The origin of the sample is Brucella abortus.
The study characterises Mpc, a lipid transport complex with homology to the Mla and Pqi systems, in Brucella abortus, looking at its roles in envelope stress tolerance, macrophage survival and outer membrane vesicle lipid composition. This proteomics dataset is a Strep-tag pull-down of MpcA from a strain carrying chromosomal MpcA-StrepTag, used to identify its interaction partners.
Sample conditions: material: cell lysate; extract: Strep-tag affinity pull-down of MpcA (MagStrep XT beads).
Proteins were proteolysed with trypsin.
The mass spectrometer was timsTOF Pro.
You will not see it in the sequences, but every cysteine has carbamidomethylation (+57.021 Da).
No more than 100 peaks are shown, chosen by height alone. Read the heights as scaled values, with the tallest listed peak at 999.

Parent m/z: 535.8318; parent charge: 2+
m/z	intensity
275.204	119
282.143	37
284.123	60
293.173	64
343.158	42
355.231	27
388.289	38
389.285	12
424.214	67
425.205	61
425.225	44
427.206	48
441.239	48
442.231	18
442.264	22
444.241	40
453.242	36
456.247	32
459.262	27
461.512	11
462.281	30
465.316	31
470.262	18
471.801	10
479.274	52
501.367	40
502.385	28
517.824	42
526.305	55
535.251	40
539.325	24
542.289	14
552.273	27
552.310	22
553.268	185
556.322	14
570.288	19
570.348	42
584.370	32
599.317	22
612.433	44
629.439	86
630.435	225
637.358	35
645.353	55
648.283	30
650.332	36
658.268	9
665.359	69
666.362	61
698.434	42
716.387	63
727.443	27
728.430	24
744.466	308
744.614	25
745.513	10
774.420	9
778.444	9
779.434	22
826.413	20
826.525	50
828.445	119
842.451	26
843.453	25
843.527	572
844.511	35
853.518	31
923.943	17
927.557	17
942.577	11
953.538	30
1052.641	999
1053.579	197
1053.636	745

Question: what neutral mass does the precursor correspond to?
That works out to 1069.649 Da: (m/z − 1.00728) × 2.

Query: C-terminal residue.
Lysine, i.e. K.

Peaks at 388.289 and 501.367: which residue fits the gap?
The match is leucine or isoleucine (L/I): gap 113.078, residue mass 113.084.

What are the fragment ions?
mz,ion
275.204,y2
388.289,y3
501.367,y4
629.439,y5
744.466,y6
843.527,y7
942.577,y8
471.801,y8++
442.231,b4
570.288,b5
727.443,y6-NH3
424.214,b4-H2O
425.205,b4-NH3
552.273,b5-H2O
553.268,b5-NH3
665.359,b6-H2O
778.444,b7-H2O
779.434,b7-NH3
542.289,a5
343.158,internal VDQ
355.231,internal QLI
456.247,internal VDQL
470.262,internal DQLI
666.362,b6-H2O 13C

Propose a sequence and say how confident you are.
QVVDQLIKK, 99%

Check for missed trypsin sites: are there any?
1 missed, following K8.

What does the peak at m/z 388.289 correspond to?
The peak at m/z 388.289 belongs to y3, i.e. the last 3 residues (IKK), charge 1+.